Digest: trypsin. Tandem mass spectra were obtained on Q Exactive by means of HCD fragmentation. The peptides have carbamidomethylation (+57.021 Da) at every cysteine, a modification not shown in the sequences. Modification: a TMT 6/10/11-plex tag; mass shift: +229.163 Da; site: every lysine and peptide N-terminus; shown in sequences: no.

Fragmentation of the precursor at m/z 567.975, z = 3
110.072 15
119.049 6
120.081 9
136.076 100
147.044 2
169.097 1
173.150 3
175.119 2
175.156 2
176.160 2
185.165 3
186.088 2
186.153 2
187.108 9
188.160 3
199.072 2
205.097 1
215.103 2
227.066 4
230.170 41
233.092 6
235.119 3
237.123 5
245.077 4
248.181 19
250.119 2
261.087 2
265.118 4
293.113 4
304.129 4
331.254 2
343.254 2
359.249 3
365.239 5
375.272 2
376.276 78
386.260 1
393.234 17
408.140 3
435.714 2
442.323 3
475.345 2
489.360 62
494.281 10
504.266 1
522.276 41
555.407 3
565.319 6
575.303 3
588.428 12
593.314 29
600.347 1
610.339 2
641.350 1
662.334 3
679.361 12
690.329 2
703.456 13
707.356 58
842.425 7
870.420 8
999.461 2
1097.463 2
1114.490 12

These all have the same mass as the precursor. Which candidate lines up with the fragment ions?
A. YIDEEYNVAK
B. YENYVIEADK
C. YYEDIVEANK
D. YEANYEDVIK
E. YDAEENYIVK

Which one? D, YEANYEDVIK. Matching b and y ions: 2 for A, 3 for B, 2 for C, 11 for D and 5 for E.

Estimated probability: 99%
Fragment annotation: {"imm. Y": 136.076, "AN internal": 186.088, "DV-CO internal": 187.108, "DV internal": 215.103, "ED-H2O internal": 227.066, "cleaved tag": 230.170, "ED internal": 245.077, "YE-CO internal": 265.118, "YE internal": 293.113, "y1-NH3": 359.249, "a1": 365.239, "y1": 376.276, "b1": 393.234, "YED internal": 408.140, "y2": 489.360, "a2": 494.281, "b2-H2O": 504.266, "b2": 522.276, "a3": 565.319, "b3-H2O": 575.303, "y3": 588.428, "b3": 593.314, "a4": 679.361, "b4-NH3": 690.329, "y4": 703.456, "b4": 707.356, "a5": 842.425, "b5": 870.420, "b6": 999.461, "b7-NH3": 1097.463, "b7": 1114.490}